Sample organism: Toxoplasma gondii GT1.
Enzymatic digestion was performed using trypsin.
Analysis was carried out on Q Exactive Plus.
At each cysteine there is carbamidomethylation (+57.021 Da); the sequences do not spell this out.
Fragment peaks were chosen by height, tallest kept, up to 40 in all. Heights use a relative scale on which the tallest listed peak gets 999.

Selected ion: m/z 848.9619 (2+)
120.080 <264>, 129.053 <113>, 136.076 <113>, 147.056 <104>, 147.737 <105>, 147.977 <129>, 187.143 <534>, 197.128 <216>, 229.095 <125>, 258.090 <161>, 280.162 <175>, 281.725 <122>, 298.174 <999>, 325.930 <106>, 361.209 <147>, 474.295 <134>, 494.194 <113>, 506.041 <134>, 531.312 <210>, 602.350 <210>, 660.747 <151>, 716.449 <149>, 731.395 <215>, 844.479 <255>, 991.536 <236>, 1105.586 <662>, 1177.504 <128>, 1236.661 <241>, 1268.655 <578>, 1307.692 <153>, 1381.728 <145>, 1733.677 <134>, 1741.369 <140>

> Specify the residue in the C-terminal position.
Lysine, i.e. K.

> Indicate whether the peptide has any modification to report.
Negative.

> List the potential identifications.
#1 LTTLYNFLEAGLVDK (prob. 99%)

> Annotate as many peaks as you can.
298.174 b_3-H2O+, 1105.586 y_10+, 1268.655 y_11+, 187.143 a_2+, 120.080 immonium F, 844.479 y_8+, 991.536 y_9+, 197.128 b_2-H2O+, 731.395 y_7+, 602.350 y_6+, 531.312 y_5+, 361.209 y_3+, 1381.728 y_12+, 474.295 y_4+, 136.076 immonium Y

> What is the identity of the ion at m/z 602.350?
That peak, m/z 602.350, is y_6+: the last 6 residues (AGLVDK), charge 1+.